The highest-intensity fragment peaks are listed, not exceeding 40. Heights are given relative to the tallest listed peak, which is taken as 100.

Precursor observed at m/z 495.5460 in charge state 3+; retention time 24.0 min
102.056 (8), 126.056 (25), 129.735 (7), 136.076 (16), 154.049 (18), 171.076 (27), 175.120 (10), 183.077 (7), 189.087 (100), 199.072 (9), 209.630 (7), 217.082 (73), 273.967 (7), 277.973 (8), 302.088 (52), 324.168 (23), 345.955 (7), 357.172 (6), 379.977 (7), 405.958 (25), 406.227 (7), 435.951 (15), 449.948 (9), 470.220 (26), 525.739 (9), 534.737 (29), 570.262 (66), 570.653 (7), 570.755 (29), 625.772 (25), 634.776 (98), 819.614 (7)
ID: SEEAEYENDSRR, 99%
Formula: C58H89N19O27 | Intensity explained: 65% | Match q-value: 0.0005 | Neutral mass: 1483.616 Da | Stretches of unproven order: S1-E2, Y6-E7, N8-D9, S10-R11
Explained peaks:
102.056 8 imm(E)
126.056 25 ?
129.735 7 ?
136.076 16 imm(Y)
154.049 18 ?
171.076 27 ?
175.120 10 y1
183.077 7 ?
189.087 100 a2
199.072 9 b2-H2O
209.630 7 y3++
217.082 73 b2
273.967 7 ?
277.973 8 ?
302.088 52 ?
324.168 23 y5++
345.955 7 ?
357.172 6 ?
379.977 7 ?
405.958 25 ?
406.227 7 ?
435.951 15 ?
449.948 9 ?
470.220 26 y7++
525.739 9 y8-H2O++
534.737 29 y8++
570.262 66 y9++
570.653 7 ?
570.755 29 ?
625.772 25 y10-H2O++
634.776 98 y10++
819.614 7 ?

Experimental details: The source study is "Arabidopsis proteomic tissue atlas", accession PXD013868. Material from Arabidopsis thaliana was analysed. The sample: strain: Columbia-0; genotype: wild type. Proteolytic enzyme: trypsin. How were the spectra acquired? On Q Exactive HF, using HCD.